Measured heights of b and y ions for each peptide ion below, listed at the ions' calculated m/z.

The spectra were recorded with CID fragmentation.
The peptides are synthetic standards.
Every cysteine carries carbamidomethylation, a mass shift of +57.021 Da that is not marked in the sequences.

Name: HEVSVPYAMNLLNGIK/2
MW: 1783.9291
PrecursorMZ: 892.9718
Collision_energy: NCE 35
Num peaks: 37
260.20 1 y2
267.11 4 b2
317.22 1 y3
366.18 7 b3
431.26 1 y4
453.21 4 b4
487.28 1 y9++
544.35 1 y5
552.28 19 b5
564.76 1 b10++
617.34 1 y11++
621.30 1 b11++
649.33 1 b6
657.43 1 y6
677.84 1 b12++
710.39 1 y13++
734.87 1 b13++
763.38 2 b14++
771.47 2 y7
812.39 1 b7
819.92 1 b15++
824.44 1 y15++
902.51 3 y8
973.55 3 y9
1014.47 1 b9
1128.51 1 b10
1136.61 2 y10
1233.67 100 y11
1241.60 1 b11
1332.73 4 y12
1354.68 2 b12
1419.77 12 y13
1468.73 1 b13
1518.83 15 y14
1525.75 1 b14
1638.83 1 b15
1647.88 1 y15

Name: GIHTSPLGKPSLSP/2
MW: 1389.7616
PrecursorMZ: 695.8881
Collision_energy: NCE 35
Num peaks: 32
203.10 1 y2
308.17 5 b3
316.19 1 y3
343.20 1 y7++
382.21 1 b8++
403.22 1 y4
409.22 6 b4
446.26 1 b9++
448.27 1 y9++
496.25 18 b5
500.27 8 y5
538.30 1 b11++
542.31 1 y11++
593.30 2 b6
594.84 14 b12++
610.84 16 y12++
628.37 2 y6
638.36 100 b13++
667.38 1 y13++
685.39 5 y7
706.39 8 b7
763.41 4 b8
798.47 1 y8
891.50 11 b9
895.52 37 y9
982.56 12 y10
988.56 1 b10
1075.59 1 b11
1083.60 9 y11
1188.67 10 b12
1220.66 1 y12
1275.71 5 b13

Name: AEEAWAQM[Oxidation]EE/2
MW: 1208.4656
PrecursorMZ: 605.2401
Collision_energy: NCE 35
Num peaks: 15
201.09 2 b2
277.10 2 y2
330.13 2 b3
401.17 8 b4
424.14 14 y3
552.20 31 y4
587.25 100 b5
623.23 82 y5
658.28 23 b6
786.34 11 b7
809.31 15 y6
880.35 4 y7
933.38 4 b8
1009.39 1 y8
1062.42 7 b9

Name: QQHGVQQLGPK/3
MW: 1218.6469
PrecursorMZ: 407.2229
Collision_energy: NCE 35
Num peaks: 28
147.11 5 y1
197.60 1 b3++
207.64 3 y4++
226.11 7 b4++
244.17 28 y2
257.12 3 b2
271.67 5 y5++
275.64 52 b5++
301.19 96 y3
335.70 32 y6++
339.67 29 b6++
394.18 21 b3
413.74 10 y8++
414.27 61 y4
460.24 11 b8++
482.27 13 y9++
488.75 7 b9++
537.28 16 b10++
542.33 87 y5
546.30 9 y10++
550.27 28 b5
670.39 100 y6
678.33 4 b6
769.46 2 y7
806.39 1 b7
826.48 4 y8
963.54 1 y9
976.50 1 b9

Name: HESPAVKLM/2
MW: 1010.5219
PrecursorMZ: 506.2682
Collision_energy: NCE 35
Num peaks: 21
150.06 5 y1
226.10 2 b4++
263.14 21 y2
267.11 33 b2
281.18 1 y5++
311.15 1 b6++
354.14 12 b3
373.22 3 y7++
375.20 7 b7++
391.24 20 y3
431.74 100 b8++
451.19 2 b4
490.31 5 y4
522.23 7 b5
561.34 2 y5
621.30 57 b6
658.40 15 y6
745.43 37 y7
749.39 45 b7
862.48 6 b8
874.47 10 y8

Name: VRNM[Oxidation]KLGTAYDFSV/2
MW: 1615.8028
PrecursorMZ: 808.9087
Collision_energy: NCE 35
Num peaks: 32
256.18 5 b2
352.19 4 y3
370.22 3 b3
408.23 1 b7++
458.76 2 b8++
467.21 4 y4
494.27 3 b9++
517.26 7 b4
550.78 1 y10++
575.81 14 b10++
624.30 23 y11++
630.28 9 y5
633.32 100 b11++
645.35 21 b5
681.32 1 y12++
701.31 5 y6
706.85 25 b12++
750.37 52 b13++
758.43 28 b6
759.37 59 y13++
802.36 2 y7
815.46 4 b7
859.38 5 y8
916.50 11 b8
972.47 11 y9
987.54 24 b9
1100.56 4 y10
1150.60 11 b10
1247.60 2 y11
1265.63 10 b11
1361.64 3 y12
1412.70 1 b12

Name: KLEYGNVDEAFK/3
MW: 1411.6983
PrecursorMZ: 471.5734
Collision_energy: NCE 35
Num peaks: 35
147.11 4 y1
183.11 1 y3++
186.12 1 b3++
242.19 4 b2
247.63 3 y4++
267.65 1 b4++
294.18 7 y2
296.16 4 b5++
305.15 10 y5++
353.18 14 b6++
354.68 16 y6++
365.22 16 y3
371.23 15 b3
402.72 62 b7++
411.70 8 y7++
440.21 3 y8++
460.23 35 b8++
494.26 34 y4
521.75 5 y9++
524.75 3 b9++
534.29 8 b4
560.27 3 b10++
586.27 3 y10++
591.31 13 b5
609.29 100 y5
633.80 8 b11++
642.81 1 y11++
705.36 47 b6
708.36 13 y6
804.43 6 b7
822.40 1 y7
879.42 1 y8
919.45 1 b8
1048.49 1 b9
1119.53 1 b10

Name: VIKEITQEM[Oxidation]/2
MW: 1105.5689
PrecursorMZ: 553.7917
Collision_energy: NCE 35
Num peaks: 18
166.05 21 y1
213.16 18 b2
292.19 1 b5++
295.10 29 y2
341.25 7 b3
423.15 19 y3
470.30 22 b4
471.27 9 b8++
504.26 6 y8++
524.20 100 y4
583.38 92 b5
637.29 8 y5
684.43 28 b6
766.33 32 y6
812.49 51 b7
894.42 53 y7
941.53 55 b8
1007.51 1 y8

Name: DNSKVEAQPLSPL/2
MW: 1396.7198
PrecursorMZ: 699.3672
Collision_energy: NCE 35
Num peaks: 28
229.15 26 y2
230.08 2 b2
316.19 14 y3
317.11 2 b3
337.16 1 b6++
429.27 1 y4
445.20 2 b4
485.24 1 b9++
526.32 100 y5
541.32 1 y10++
541.78 1 b10++
544.27 3 b5
584.83 8 y11++
585.29 8 b11++
633.82 4 b12++
641.85 9 y12++
654.38 13 y6
673.32 13 b6
725.42 8 y7
744.35 15 b7
854.46 8 y8
872.41 100 b8
953.53 6 y9
969.46 1 b9
1081.63 1 y10
1082.55 25 b10
1168.66 1 y11
1169.58 73 b11

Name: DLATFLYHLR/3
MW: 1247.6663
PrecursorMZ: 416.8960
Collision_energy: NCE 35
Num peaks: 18
175.12 24 y1
213.13 1 y3++
229.12 14 b2
288.20 2 y2
294.67 2 y4++
300.16 3 b3
351.21 1 y5++
401.20 4 b4
424.74 5 y6++
425.26 5 y3
475.27 28 y7++
510.78 100 y8++
537.78 1 b9++
548.27 1 b5
567.33 2 y9++
588.33 3 y4
661.36 1 b6
701.41 1 y5